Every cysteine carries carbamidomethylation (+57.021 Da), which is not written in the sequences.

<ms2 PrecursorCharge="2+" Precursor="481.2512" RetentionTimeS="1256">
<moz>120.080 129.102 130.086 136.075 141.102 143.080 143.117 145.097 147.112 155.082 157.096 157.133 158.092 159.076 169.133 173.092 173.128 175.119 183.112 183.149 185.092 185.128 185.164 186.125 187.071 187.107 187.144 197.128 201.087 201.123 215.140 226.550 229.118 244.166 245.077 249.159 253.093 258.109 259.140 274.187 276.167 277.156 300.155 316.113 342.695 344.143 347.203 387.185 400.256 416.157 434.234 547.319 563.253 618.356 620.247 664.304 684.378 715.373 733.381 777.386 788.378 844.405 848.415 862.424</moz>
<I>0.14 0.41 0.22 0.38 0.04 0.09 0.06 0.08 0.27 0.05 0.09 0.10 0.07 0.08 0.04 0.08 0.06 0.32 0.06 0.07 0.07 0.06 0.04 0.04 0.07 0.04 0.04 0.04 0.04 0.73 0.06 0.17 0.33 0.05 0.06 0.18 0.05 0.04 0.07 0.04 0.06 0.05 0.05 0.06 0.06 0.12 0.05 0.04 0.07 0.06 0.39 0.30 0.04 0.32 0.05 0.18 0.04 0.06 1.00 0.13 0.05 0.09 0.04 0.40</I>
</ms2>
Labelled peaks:
m/z 175.119: y1
m/z 276.167: y2
m/z 347.203: y3
m/z 434.234: y4
m/z 547.319: y5
m/z 618.356: y6
m/z 733.381: y7
m/z 848.415: y8
m/z 229.118: b2
m/z 344.143: b3
m/z 158.092: y1-NH3
m/z 259.140: y2-NH3
m/z 715.373: y7-H2O
m/z 201.123: a2
m/z 145.097: int(AT-CO)
m/z 155.082: int(AT-H2O)
m/z 157.133: int(AL-CO)
m/z 159.076: int(SA)
m/z 173.092: int(AT)
m/z 185.128: int(AL)
m/z 187.071: int(DA)
m/z 300.155: int(DAL)
m/z 387.185: int(DALS)
Plausible peptides: {"LDDALSATR": 0.99}
Mods: none
Calculated mass: 960.4876 Da
Mass error: +0.2 ppm
Explained intensity: 52%
Bonds covered: 8 of 8
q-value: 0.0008
Measured neutral mass: 960.488 Da
Residues the ladder does not order: none

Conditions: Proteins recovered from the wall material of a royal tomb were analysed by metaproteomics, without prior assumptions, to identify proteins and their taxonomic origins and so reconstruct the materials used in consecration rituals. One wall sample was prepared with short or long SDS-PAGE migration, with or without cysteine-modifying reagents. The digesting enzyme was trypsin. Instrument: Orbitrap Exploris 480.